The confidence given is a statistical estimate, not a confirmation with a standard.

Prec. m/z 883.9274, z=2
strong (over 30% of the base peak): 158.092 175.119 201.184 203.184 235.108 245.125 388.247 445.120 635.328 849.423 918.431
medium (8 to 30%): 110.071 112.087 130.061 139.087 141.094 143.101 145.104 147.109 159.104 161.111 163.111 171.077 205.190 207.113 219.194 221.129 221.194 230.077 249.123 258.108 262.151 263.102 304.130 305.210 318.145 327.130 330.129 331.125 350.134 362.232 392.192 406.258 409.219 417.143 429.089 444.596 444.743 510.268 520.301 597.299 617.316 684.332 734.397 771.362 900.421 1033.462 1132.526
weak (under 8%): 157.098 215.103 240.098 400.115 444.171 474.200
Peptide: [iTRAQ8plex]-TNDVDFSSSTFSR 0.99
Mods: an iTRAQ 8-plex tag on the N-terminus
Molecular formula: C68[13C]7H115N20[15N]O28
Explained intensity: 42%
Bond coverage: 12 of 12
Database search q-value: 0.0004
Precursor neutral mass: 1765.840 Da
Order taken from the database: none
Peak identities:
112.087: immonium R-NH3
158.092: y1-NH3
175.119: y1
245.125: y2-NH3
262.151: y2
305.210: tag ion
330.129: internal DVD
350.134: internal DFS
392.192: y3-NH3
406.258: b1
409.219: y3
444.171: internal NDVD
510.268: y4
520.301: b2
597.299: y5
617.316: b3-H2O
635.328: b3
684.332: y6
734.397: b4
771.362: y7
849.423: b5
900.421: y8-H2O
918.431: y8
1033.462: y9
1132.526: y10

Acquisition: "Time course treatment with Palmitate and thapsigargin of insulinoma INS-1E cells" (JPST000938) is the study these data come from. Organism(s): Rattus rattus. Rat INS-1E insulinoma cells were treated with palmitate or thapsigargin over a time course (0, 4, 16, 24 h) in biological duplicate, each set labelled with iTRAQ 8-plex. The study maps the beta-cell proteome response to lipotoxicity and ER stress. Experimental condition: material: INS-1E insulinoma cells; strain: INS-1E. Proteins were proteolysed with trypsin. For these measurements the instrument was LTQ Orbitrap Velos and fragmentation was done by HCD.